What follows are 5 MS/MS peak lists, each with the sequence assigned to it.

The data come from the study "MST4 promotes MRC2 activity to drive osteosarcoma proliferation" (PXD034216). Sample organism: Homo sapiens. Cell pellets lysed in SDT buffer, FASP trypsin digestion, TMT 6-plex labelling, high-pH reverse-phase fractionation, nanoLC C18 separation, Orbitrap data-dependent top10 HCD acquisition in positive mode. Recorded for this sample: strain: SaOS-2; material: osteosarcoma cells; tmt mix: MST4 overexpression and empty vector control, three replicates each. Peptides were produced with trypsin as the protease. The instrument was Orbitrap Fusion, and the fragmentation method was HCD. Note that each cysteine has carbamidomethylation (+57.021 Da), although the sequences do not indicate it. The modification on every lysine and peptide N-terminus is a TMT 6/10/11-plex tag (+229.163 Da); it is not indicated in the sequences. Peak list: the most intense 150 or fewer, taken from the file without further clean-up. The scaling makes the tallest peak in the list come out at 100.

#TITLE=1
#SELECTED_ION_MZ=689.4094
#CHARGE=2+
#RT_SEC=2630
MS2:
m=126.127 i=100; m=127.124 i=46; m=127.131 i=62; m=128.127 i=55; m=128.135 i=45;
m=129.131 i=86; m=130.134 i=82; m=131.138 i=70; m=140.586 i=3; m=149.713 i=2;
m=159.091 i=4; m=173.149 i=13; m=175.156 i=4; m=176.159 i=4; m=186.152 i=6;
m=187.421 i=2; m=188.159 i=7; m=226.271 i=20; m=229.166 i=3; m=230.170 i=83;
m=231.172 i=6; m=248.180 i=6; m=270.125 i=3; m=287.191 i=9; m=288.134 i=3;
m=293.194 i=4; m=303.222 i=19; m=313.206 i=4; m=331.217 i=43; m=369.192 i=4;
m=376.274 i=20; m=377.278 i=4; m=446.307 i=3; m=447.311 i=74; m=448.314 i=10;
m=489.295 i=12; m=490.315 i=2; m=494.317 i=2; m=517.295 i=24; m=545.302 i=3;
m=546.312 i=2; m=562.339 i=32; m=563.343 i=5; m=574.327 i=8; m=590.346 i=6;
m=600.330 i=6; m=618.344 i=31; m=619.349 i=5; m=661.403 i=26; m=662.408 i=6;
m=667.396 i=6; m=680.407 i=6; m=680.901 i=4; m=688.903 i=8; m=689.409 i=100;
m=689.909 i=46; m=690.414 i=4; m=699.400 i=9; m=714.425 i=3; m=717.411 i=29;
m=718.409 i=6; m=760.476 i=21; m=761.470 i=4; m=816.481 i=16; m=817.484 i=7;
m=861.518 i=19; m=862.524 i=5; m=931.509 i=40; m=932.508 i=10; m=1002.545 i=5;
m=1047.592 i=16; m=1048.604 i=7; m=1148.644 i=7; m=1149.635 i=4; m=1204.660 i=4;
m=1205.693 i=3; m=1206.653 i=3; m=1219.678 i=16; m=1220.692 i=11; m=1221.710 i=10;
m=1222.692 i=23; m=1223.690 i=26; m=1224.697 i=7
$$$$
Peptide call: TWTVVDAK [confident, 99%]
Annotation:
| m/z | ion |
|---|---|
| 126.13 | tag reporter |
| 127.12 | tag reporter |
| 127.13 | tag reporter |
| 128.13 | tag reporter |
| 128.14 | tag reporter |
| 129.13 | tag reporter |
| 130.13 | tag reporter |
| 131.14 | tag reporter |
| 159.09 | imm W |
| 230.17 | intact tag |
| 231.17 | intact tag M+1 |
| 270.13 | internal WT-H2O |
| 288.13 | internal WT |
| 303.22 | a1 |
| 331.22 | b1 |
| 376.27 | y1 |
| 377.28 | y1 M+1 |
| 447.31 | y2 |
| 448.31 | y2 M+1 |
| 489.30 | a2 |
| 517.30 | b2 |
| 562.34 | y3 |
| 563.34 | y3 M+1 |
| 590.35 | a3 |
| 600.33 | b3-H2O |
| 618.34 | b3 |
| 619.35 | b3 M+1 |
| 661.40 | y4 |
| 662.41 | y4 M+1 |
| 680.41 | precursor-H2O²⁺ |
| 689.41 | precursor²⁺ |
| 689.91 | precursor²⁺ M+1 |
| 690.41 | precursor²⁺ M+2 |
| 699.40 | b4-H2O |
| 717.41 | b4 |
| 718.41 | b4 M+1 |
| 760.48 | y5 |
| 816.48 | b5 |
| 817.48 | b5 M+1 |
| 861.52 | y6 |
| 862.52 | y6 M+1 |
| 931.51 | b6 |
| 932.51 | b6 M+1 |
| 1002.55 | b7 |
| 1047.59 | y7 |
| 1048.60 | y7 M+1 |

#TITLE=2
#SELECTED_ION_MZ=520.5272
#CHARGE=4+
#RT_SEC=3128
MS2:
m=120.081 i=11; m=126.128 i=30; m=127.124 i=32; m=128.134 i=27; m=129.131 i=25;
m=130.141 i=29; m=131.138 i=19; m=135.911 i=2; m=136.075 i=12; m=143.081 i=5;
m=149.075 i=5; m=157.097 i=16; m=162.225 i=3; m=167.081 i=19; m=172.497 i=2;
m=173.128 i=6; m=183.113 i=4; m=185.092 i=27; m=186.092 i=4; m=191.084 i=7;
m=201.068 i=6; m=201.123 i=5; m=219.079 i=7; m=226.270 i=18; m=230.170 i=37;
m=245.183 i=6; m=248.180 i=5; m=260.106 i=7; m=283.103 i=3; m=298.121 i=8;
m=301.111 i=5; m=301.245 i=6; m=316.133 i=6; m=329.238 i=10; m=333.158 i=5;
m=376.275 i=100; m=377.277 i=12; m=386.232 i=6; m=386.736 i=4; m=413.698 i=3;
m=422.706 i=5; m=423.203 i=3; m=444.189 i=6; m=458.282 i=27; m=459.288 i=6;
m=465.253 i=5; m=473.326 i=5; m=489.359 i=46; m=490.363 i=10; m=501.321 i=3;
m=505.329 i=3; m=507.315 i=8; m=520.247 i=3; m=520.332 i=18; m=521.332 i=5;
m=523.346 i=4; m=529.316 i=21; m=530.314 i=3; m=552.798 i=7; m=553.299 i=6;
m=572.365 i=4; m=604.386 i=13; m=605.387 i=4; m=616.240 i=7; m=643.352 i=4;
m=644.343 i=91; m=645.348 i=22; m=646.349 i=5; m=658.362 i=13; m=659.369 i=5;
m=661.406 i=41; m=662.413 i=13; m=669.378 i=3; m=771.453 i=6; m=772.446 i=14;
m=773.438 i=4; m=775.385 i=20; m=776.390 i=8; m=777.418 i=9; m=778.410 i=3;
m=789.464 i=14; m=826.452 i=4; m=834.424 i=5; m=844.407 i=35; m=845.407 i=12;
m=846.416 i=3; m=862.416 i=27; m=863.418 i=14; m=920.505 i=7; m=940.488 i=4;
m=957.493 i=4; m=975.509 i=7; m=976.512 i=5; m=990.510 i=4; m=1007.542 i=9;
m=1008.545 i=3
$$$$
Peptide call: VEADMSLPSMQGDLK [confident, 99%]
Annotation:
| m/z | ion |
|---|---|
| 126.13 | tag reporter |
| 127.12 | tag reporter |
| 128.13 | tag reporter |
| 129.13 | tag reporter |
| 130.14 | tag reporter |
| 131.14 | tag reporter |
| 157.10 | internal PS-CO |
| 167.08 | internal PS-H2O |
| 173.13 | internal SL-CO |
| 183.11 | internal SL-H2O |
| 185.09 | internal PS |
| 191.08 | internal MS-CO |
| 201.07 | internal MS-H2O |
| 201.12 | internal SL |
| 219.08 | internal MS |
| 230.17 | intact tag |
| 245.18 | y2²⁺ |
| 260.11 | internal MQ |
| 298.12 | internal PSM-H2O |
| 301.11 | internal QGD |
| 301.25 | a1 |
| 316.13 | internal PSM |
| 329.24 | b1 |
| 376.28 | y1 |
| 377.28 | y1 M+1 |
| 386.23 | y5-H2O²⁺ |
| 386.74 | y5-H2O²⁺ M+1 |
| 444.19 | internal PSMQ |
| 458.28 | b2 |
| 459.29 | b2 M+1 |
| 489.36 | y2 |
| 490.36 | y2 M+1 |
| 501.32 | a3 |
| 529.32 | b3 |
| 552.80 | y8²⁺ |
| 553.30 | y8²⁺ M+1 |
| 604.39 | y3 |
| 605.39 | y3 M+1 |
| 616.24 | internal PSMQGD |
| 644.34 | b4 |
| 645.35 | b4 M+1 |
| 646.35 | b4 M+2 |
| 661.41 | y4 |
| 662.41 | y4 M+1 |
| 771.45 | y5-H2O |
| 772.45 | y5-NH3 |
| 775.39 | b5 |
| 776.39 | b5 M+1 |
| 789.46 | y5 |
| 834.42 | a6 |
| 844.41 | b6-H2O |
| 845.41 | b6-H2O M+1 |
| 846.42 | b6-H2O M+2 |
| 862.42 | b6 |
| 863.42 | b6 M+1 |
| 920.51 | y6 |
| 957.49 | b7-H2O |
| 975.51 | b7 |
| 976.51 | b7 M+1 |
| 990.51 | y7-NH3 |
| 1007.54 | y7 |
| 1008.55 | y7 M+1 |

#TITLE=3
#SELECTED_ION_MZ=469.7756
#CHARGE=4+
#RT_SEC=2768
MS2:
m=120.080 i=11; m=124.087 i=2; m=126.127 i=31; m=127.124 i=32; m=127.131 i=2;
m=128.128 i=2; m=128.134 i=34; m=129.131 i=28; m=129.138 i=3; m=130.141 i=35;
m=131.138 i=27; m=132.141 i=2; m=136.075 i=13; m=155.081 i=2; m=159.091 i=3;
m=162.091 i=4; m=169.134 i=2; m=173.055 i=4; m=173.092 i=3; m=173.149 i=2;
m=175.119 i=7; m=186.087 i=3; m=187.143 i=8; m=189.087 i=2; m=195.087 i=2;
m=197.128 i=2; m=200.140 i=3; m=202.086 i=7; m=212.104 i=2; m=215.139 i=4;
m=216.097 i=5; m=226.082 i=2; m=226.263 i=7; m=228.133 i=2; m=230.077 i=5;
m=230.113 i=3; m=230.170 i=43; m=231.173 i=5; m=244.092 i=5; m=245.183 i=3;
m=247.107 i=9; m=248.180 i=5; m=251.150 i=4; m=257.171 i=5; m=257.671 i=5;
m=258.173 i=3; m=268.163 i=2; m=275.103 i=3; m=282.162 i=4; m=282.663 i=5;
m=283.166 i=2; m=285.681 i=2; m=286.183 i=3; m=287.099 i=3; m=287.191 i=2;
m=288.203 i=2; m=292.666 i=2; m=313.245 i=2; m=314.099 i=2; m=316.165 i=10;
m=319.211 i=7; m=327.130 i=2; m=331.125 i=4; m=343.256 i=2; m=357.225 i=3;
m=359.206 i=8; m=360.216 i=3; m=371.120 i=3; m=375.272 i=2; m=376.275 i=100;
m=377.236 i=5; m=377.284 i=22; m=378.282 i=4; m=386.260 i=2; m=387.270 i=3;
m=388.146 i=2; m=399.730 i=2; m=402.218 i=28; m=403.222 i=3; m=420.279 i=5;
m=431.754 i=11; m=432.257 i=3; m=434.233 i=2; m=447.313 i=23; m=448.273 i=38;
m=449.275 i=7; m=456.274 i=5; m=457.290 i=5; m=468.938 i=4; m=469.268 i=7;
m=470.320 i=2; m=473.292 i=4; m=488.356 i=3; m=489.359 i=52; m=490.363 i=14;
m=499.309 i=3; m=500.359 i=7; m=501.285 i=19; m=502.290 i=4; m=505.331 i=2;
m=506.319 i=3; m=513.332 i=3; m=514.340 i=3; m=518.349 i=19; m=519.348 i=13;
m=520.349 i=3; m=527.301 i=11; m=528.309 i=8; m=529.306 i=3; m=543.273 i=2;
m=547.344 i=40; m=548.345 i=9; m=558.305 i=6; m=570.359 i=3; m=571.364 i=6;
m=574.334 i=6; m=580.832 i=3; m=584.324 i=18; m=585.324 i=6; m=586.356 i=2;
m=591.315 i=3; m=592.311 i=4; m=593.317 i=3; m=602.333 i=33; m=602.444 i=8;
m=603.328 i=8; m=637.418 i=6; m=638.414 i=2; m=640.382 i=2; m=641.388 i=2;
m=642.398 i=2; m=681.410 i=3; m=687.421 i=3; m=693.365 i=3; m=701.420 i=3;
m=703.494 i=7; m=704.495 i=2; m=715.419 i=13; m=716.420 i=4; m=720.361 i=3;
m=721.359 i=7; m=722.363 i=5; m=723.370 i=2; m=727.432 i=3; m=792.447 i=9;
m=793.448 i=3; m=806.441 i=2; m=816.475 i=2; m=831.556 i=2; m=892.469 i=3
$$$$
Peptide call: GDVTITNDGATILK [confident, 99%]
Annotation:
| m/z | ion |
|---|---|
| 126.13 | tag reporter |
| 127.12 | tag reporter |
| 127.13 | tag reporter |
| 128.13 | tag reporter |
| 128.13 | tag reporter |
| 129.13 | tag reporter |
| 129.14 | tag reporter |
| 130.14 | tag reporter |
| 131.14 | tag reporter |
| 132.14 | tag reporter M+1 |
| 212.10 | internal GAT-H2O |
| 230.11 | internal GAT |
| 230.17 | intact tag |
| 231.17 | intact tag M+1 |
| 244.09 | internal DGA |
| 245.18 | y2²⁺ |
| 287.10 | internal NDG |
| 287.19 | b1 |
| 331.13 | internal TND |
| 376.28 | y1 |
| 388.15 | internal TNDG |
| 402.22 | b2 |
| 403.22 | b2 M+1 |
| 473.29 | a3 |
| 489.36 | y2 |
| 490.36 | y2 M+1 |
| 501.29 | b3 |
| 502.29 | b3 M+1 |
| 584.32 | b4-H2O |
| 585.32 | b4-H2O M+1 |
| 602.33 | b4 |
| 602.44 | y3 |
| 687.42 | a5 |
| 703.49 | y4 |
| 704.50 | y4 M+1 |
| 715.42 | b5 |
| 716.42 | b5 M+1 |
| 816.48 | b6 |
| 831.56 | y6 |

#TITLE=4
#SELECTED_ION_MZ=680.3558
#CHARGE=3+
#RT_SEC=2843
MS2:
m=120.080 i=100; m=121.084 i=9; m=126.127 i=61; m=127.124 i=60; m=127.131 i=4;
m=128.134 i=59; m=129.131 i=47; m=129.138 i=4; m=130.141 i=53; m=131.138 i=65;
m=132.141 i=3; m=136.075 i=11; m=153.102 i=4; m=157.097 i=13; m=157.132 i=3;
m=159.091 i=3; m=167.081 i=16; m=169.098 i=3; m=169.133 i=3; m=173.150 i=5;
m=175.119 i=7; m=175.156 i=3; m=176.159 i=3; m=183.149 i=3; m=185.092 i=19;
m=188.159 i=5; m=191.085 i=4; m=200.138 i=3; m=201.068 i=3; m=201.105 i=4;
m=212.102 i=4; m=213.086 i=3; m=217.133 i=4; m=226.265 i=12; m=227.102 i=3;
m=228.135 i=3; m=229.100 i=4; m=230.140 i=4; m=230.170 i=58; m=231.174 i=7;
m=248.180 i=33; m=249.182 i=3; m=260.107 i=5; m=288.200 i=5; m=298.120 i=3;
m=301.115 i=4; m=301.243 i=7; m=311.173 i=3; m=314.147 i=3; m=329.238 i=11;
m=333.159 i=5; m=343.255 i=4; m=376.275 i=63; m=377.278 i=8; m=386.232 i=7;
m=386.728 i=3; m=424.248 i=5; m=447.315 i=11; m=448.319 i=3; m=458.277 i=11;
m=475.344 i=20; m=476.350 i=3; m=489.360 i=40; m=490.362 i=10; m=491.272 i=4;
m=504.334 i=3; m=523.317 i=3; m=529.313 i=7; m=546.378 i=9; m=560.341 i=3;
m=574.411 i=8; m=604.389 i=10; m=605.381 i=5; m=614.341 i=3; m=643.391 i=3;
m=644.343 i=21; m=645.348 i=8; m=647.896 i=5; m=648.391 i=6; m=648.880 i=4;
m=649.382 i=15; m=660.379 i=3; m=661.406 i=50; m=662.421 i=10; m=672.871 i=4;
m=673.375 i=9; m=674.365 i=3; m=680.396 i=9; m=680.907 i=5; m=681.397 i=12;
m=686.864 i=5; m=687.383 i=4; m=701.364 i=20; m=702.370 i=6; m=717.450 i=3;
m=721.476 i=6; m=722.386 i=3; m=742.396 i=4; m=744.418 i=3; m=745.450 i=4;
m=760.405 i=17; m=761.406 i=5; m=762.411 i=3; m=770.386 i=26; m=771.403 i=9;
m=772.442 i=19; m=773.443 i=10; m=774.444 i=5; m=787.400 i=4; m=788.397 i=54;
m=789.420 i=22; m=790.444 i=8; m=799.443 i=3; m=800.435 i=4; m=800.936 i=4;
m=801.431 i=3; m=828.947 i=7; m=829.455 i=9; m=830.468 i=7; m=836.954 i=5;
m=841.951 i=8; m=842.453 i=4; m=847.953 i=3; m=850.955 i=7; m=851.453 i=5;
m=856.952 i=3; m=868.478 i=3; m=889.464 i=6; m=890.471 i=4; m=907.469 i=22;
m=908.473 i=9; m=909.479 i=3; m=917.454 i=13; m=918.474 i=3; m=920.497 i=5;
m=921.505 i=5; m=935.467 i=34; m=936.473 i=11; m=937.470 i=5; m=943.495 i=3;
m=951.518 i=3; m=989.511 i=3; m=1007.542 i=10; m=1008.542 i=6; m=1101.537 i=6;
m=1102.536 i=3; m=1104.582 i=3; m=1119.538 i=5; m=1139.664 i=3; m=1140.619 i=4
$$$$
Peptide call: VEADGSFPSMQGDLK [confident, 99%]
Annotation:
| m/z | ion |
|---|---|
| 120.08 | imm F |
| 121.08 | imm F M+1 |
| 126.13 | tag reporter |
| 127.12 | tag reporter |
| 127.13 | tag reporter |
| 128.13 | tag reporter |
| 129.13 | tag reporter |
| 129.14 | tag reporter |
| 130.14 | tag reporter |
| 131.14 | tag reporter |
| 132.14 | tag reporter M+1 |
| 157.10 | internal PS-CO |
| 167.08 | internal PS-H2O |
| 185.09 | internal PS |
| 230.17 | intact tag |
| 231.17 | intact tag M+1 |
| 260.11 | internal MQ |
| 301.12 | internal QGD |
| 301.24 | a1 |
| 329.24 | b1 |
| 376.28 | y1 |
| 377.28 | y1 M+1 |
| 386.23 | y5-H2O²⁺ |
| 386.73 | y5-NH3²⁺ |
| 458.28 | b2 |
| 489.36 | y2 |
| 490.36 | y2 M+1 |
| 529.31 | b3 |
| 604.39 | y3 |
| 643.39 | y4-H2O |
| 644.34 | b4 |
| 645.35 | b4 M+1 |
| 661.41 | y4 |
| 673.38 | a5 |
| 701.36 | b5 |
| 702.37 | b5 M+1 |
| 760.41 | a6 |
| 761.41 | a6 M+1 |
| 762.41 | a6 M+2 |
| 770.39 | b6-H2O |
| 772.44 | y5-NH3 |
| 773.44 | y5-NH3 M+1 |
| 774.44 | y5-NH3 M+2 |
| 788.40 | b6 |
| 907.47 | a7 |
| 908.47 | a7 M+1 |
| 909.48 | a7 M+2 |
| 917.45 | b7-H2O |
| 920.50 | y6 |
| 921.51 | y6 M+1 |
| 935.47 | b7 |
| 936.47 | b7 M+1 |
| 937.47 | b7 M+2 |
| 989.51 | y7-H2O |
| 1007.54 | y7 |
| 1008.54 | y7 M+1 |
| 1101.54 | b9-H2O |
| 1102.54 | b9-H2O M+1 |
| 1104.58 | y8 |
| 1119.54 | b9 |

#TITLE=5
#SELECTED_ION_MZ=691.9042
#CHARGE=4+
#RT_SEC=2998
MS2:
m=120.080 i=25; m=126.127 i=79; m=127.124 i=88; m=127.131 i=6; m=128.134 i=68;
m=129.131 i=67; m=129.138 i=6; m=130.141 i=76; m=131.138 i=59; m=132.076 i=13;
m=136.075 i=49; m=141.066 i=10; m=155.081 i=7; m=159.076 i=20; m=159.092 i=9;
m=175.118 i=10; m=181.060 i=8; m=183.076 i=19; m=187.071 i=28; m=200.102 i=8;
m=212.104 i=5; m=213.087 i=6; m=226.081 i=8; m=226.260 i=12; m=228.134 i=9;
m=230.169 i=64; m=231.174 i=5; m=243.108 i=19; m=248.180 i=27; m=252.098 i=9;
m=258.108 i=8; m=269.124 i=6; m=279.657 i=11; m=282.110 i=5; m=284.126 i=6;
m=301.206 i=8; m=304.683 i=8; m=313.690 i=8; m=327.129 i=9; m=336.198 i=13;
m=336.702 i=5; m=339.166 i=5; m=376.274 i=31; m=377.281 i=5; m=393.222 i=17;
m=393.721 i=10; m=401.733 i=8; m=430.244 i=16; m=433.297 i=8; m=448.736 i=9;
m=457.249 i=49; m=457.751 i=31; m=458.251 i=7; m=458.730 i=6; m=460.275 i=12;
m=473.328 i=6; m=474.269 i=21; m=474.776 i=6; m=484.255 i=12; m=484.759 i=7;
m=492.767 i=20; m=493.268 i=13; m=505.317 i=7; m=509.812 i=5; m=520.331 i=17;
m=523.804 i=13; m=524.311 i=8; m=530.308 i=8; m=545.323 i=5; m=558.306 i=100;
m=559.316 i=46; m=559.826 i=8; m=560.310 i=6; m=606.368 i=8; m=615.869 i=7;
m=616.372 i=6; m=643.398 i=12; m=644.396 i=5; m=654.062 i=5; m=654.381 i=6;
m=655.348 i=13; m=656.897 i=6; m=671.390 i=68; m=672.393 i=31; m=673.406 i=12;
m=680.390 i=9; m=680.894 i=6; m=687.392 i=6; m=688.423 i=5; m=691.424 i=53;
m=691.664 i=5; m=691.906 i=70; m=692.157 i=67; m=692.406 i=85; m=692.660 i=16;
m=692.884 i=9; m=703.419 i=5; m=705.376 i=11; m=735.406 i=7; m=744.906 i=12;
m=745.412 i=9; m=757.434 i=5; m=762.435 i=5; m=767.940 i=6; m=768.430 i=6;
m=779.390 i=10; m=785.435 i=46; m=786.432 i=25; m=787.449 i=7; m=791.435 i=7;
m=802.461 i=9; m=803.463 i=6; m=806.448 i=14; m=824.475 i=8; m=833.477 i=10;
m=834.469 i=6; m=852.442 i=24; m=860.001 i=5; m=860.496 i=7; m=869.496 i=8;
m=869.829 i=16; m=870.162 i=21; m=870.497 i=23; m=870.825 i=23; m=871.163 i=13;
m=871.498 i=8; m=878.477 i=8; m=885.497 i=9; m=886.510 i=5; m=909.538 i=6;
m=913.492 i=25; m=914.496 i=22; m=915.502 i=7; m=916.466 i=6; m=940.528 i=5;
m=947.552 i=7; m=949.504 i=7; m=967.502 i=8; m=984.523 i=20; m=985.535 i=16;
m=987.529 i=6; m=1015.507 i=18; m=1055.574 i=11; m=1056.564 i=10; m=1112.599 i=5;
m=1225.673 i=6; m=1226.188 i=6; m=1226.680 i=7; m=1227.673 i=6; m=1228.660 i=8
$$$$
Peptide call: KACEVALEEIKAETEK [confident, 99%]
Annotation:
| m/z | ion |
|---|---|
| 126.13 | tag reporter |
| 127.12 | tag reporter |
| 127.13 | tag reporter |
| 128.13 | tag reporter |
| 129.13 | tag reporter |
| 129.14 | tag reporter |
| 130.14 | tag reporter |
| 131.14 | tag reporter |
| 230.17 | intact tag |
| 231.17 | intact tag M+1 |
| 376.27 | y1 |
| 377.28 | y1 M+1 |
| 474.27 | b4²⁺ |
| 505.32 | y2 |
| 523.80 | b5²⁺ |
| 524.31 | b5²⁺ M+1 |
| 606.37 | y3 |
| 615.87 | b7²⁺ |
| 616.37 | b7²⁺ M+1 |
| 671.39 | b8-H2O²⁺ |
| 680.39 | b8²⁺ |
| 680.89 | b8²⁺ M+1 |
| 687.39 | precursor-H2O⁴⁺ |
| 691.91 | precursor⁴⁺ |
| 692.16 | precursor⁴⁺ M+1 |
| 692.41 | precursor⁴⁺ M+2 |
| 692.66 | precursor⁴⁺ M+3 |
| 703.42 | y8²⁺ |
| 735.41 | y4 |
| 744.91 | b9²⁺ |
| 745.41 | b9²⁺ M+1 |
| 767.94 | y9²⁺ |
| 806.45 | y5 |
| 824.48 | y10²⁺ |
| 860.00 | y11²⁺ |
| 860.50 | y11²⁺ M+1 |
| 909.54 | y12²⁺ |
| 947.55 | b4 |